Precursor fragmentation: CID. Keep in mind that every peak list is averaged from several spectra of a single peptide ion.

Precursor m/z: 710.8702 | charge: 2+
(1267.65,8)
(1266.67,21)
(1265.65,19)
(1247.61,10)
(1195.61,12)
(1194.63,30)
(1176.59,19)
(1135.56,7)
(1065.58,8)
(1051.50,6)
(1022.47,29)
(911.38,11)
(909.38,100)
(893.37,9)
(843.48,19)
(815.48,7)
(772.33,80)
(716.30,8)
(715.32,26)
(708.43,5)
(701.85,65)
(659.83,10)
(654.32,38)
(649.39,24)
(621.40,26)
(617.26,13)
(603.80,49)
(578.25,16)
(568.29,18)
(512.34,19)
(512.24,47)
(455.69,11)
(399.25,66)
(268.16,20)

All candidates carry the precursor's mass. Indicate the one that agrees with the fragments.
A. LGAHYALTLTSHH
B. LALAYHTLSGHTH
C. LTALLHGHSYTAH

Final answer: C, LTALLHGHSYTAH.

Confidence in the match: firm
Peak annotations:
268.16  b3-18
399.25  b4
512.34  b5
568.29  y10(2+)
578.25  y5
603.80  y11(2+)
621.40  a6
649.39  b6
654.32  y12(2+)
701.85  precursor-18(2+)
715.32  y6
772.33  y7
815.48  a8
843.48  b8
909.38  y8
1022.47  y9
1135.56  y10
1176.59  b11-18
1194.63  b11
1247.61  b12-18
1265.65  b12
1266.67  b12 isotope